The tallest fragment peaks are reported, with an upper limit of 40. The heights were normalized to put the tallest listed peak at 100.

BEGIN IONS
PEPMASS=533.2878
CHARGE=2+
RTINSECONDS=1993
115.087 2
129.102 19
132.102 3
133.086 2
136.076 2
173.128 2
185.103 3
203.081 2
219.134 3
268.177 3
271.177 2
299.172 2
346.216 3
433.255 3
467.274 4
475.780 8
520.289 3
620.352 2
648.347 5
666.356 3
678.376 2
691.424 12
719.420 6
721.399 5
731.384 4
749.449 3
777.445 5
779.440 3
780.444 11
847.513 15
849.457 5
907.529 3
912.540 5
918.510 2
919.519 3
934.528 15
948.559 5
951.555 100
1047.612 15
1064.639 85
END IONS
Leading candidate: RYISQTQGL (very likely, 90%)
Mods: none
Monoisotopic mass: 1064.5615 Da
Matched intensity: 7%
Backbone bonds with an ion: 4 of 8
Measured neutral mass: 1064.561 Da
Explained peaks:
* 132.102 = y1
* 136.076 = imm. Y
* 299.172 = y3-H2O
* 433.255 = b3
* 520.289 = b4
* 620.352 = a5
* 648.347 = b5
* 731.384 = b6-H2O

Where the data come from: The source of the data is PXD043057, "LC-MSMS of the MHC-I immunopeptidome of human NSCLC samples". This one is from Homo sapiens. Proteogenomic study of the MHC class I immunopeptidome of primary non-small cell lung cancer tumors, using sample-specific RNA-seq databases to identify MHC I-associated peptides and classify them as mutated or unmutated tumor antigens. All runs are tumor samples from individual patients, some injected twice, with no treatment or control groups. Sample details: material: lung tumor tissue; clinical group: non-small cell lung carcinoma; extract: MHC class I immunoprecipitation (W6/32), eluted peptides. Digestion protocol: none (no protease). Instrument for these spectra: orbitrap.